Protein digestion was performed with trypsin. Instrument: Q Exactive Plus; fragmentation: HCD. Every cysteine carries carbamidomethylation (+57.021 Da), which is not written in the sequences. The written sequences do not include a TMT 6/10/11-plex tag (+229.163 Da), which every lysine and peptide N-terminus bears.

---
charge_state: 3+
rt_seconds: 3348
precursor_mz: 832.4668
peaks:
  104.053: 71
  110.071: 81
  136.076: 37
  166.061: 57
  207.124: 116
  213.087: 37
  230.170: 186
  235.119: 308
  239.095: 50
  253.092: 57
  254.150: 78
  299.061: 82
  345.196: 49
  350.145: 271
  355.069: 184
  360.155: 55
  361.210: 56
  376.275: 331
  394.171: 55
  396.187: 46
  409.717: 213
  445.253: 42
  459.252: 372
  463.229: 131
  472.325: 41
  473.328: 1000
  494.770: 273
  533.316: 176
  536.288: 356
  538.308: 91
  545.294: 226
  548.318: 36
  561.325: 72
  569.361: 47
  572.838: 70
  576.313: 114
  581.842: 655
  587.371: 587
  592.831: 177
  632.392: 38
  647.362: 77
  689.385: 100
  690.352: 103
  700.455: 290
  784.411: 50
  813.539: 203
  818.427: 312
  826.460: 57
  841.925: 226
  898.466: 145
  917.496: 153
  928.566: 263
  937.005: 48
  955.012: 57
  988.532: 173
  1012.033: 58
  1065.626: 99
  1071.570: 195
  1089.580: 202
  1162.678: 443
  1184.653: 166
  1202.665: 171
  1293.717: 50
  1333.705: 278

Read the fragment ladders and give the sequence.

Neutral precursor mass: 2494.379 Da, from m/z 832.4668 at charge 3+.

y series read C-terminus first; origin at water plus a proton (19.018):
y1 376.275: +357.257 = K(+229.16)
y2 473.328: +97.053 = P
y3 587.371: +114.043 = N
y4 700.455: +113.084 = L/I
y5 813.539: +113.084 = L/I
y6 928.566: +115.027 = D
y7 1065.626: +137.060 = H
y8 1162.678: +97.052 = P
y9 1293.717: +131.039 = M
The whole peptide (MH+) lies 1201.67 above the last y ion, matching a stretch of undetermined residues

b ladder as read from the N-terminus, with a proton (1.007) as the base:
b1 361.210: +360.203 = M with the terminal +229.16
b3 561.325: +200.115 = possibly L/I + S, or T + V
b4 689.385: +128.060 = Q
b5 818.427: +129.042 = E
b6 917.496: +99.069 = V
b7 988.532: +71.036 = A
b8 1089.580: +101.048 = T
b9 1202.665: +113.085 = L/I
b10 1333.705: +131.040 = M

Together the steps give M<200.115>QEVATLMPHDLLNPK, with each open stretch written as its mass. L is written for L/I.

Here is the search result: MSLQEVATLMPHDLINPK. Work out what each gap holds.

200.115: SL, 200.116 by calculation
Total: 2494.369 Da calculated, 2494.379 Da from the precursor.

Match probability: 99%
Peak identities:
376.275 y1
473.328 y2
587.371 y3
700.455 y4
813.539 y5
928.566 y6
1065.626 y7
533.316 y7^2+
1162.678 y8
581.842 y8^2+
1293.717 y9
647.362 y9^2+
361.210 b1
561.325 b3
689.385 b4
818.427 b5
917.496 b6
988.532 b7
1089.580 b8
1202.665 b9
1333.705 b10
784.411 b12^2+
841.925 b13^2+
898.466 b14^2+
955.012 b15^2+
1012.033 b16^2+
569.361 y3-18
572.838 y8-18^2+
1071.570 b8-18
1184.653 b9-18
826.460 prec-18^3+
207.124 internal PH-28
235.119 internal PH
253.092 internal HD
350.145 internal PHD
463.229 internal PHDL
576.313 internal PHDLI
690.352 internal PHDLIN
104.053 Imm-M
110.071 Imm-H
230.170 intact tag